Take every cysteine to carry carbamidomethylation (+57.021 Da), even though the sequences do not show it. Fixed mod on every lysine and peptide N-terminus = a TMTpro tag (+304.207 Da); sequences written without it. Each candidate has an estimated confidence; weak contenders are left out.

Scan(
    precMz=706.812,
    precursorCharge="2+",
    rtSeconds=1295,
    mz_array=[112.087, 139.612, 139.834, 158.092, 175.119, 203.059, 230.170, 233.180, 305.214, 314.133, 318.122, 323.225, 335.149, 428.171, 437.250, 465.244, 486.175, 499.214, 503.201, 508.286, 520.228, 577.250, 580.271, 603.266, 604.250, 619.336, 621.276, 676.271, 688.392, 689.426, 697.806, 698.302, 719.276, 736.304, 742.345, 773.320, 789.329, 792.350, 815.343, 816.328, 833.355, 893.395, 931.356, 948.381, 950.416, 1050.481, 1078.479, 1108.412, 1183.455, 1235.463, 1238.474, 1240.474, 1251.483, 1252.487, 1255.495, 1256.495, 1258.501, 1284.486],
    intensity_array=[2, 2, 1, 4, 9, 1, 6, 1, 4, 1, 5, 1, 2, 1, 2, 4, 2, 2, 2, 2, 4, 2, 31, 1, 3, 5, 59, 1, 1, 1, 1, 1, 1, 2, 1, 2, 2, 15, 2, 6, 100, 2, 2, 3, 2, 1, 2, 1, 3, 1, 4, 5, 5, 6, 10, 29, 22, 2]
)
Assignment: CDPDTGQCR
Certainty: 99%
Alternatives: none found
Modified residues: only the fixed ones; Theoretical neutral mass: 1411.6145 Da; Matched intensity: 70%; Backbone bonds with an ion: 8 of 8; Measured neutral mass: 1411.609 Da; Residues whose order the peaks leave open: none
Fragment annotation: 112.087 (Imm-R-NH3); 158.092 (y1-NH3); 175.119 (y1); 305.214 (tag ion); 314.133 (int. PDT); 318.122 (y2-NH3); 335.149 (y2); 437.250 (a1); 465.244 (b1); 499.214 (int. PDTGQ); 503.201 (y4-NH3); 520.228 (y4); 580.271 (b2); 603.266 (y5-H2O); 604.250 (y5-NH3); 621.276 (y5); 697.806 (precursor-H2O²⁺); 698.302 (precursor-NH3²⁺); 719.276 (y6-NH3); 736.304 (y6); 792.350 (b4); 815.343 (y7-H2O); 816.328 (y7-NH3); 833.355 (y7); 893.395 (b5); 931.356 (y8-NH3); 948.381 (y8); 950.416 (b6); 1050.481 (a7); 1078.479 (b7)

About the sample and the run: Species sampled: Homo sapiens. The peptides result from digestion with trypsin. Mass spectrometer: Orbitrap Exploris 480. Fragmentation method: HCD.